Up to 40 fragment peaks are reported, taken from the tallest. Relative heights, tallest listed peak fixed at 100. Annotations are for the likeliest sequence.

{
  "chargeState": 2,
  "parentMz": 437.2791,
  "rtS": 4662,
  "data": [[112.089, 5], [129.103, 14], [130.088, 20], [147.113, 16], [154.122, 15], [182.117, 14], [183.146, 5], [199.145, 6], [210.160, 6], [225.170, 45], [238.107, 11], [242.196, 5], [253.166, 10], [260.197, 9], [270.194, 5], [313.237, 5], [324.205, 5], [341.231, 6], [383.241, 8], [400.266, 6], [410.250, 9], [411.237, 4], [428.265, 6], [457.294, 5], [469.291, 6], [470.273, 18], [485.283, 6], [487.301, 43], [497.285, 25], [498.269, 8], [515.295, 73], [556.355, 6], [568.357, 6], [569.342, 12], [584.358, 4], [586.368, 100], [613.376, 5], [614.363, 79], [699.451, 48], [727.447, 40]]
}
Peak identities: 129.103 y1-H2O, 130.088 y1-NH3, 147.113 y1, 242.196 a2, 253.166 b2-NH3, 260.197 y2, 270.194 b2, 313.237 a3, 324.205 b3-NH3, 341.231 b3, 400.266 a4, 410.250 b4-H2O, 411.237 b4-NH3, 428.265 b4, 487.301 a5, 497.285 b5-H2O, 498.269 b5-NH3, 515.295 b5, 586.368 a6, 614.363 b6, 699.451 a7, 727.447 b7
First choice: RLASSVLK
Est. probability: 99%
Chemical formula: C38H72N12O11 | Calculated mass: 872.5444 Da | Precursor error: -0.8 ppm | Share of listed intensity explained: 74% | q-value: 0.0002 | Stretches of unproven order: R1-L2

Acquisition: Sample conditions: organism: Hordeum vulgare; strain: Golden Promise; material: embryo; extract: phosphopeptide enrichment (HAMMOC, titania). Peptides were generated by digestion with trypsin. The spectra were recorded on TripleTOF 5600.